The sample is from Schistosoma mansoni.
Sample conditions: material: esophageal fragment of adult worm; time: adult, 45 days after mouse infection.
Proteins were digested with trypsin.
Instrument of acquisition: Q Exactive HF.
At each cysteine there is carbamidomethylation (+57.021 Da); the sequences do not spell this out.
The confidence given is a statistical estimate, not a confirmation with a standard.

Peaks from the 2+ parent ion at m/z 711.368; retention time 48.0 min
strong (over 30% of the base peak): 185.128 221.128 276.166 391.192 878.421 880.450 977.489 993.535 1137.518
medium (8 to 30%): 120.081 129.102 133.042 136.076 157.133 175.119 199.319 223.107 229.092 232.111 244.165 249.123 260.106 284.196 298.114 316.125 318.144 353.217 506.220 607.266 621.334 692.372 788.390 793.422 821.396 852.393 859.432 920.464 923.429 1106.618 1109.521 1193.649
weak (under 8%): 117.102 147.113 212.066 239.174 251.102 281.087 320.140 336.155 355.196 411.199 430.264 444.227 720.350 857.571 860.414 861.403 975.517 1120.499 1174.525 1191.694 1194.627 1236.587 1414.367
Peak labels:
mz,ion
175.119,y1 +R
621.334,y5
692.372,y6 +A
793.422,y7 +T
880.450,y8 +S
993.535,y9 +L
1106.618,y10 +L
1193.649,y11 +S
229.092,b2 +NN
316.125,b3 +S
975.517,y9-H2O
212.066,b2-NH3
298.114,b3-H2O
411.199,b4-H2O
136.076,immonium Y
What it could be:
1) NNSLLSTAPSYVR - 0.90
PTMs: none
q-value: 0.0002
Protein match: Putative arsenite-resistance protein 2 (A0A3Q0KRJ7)
Position in protein: 865-877
Species: Schistosoma mansoni
Precursor neutral mass: 1420.721 Da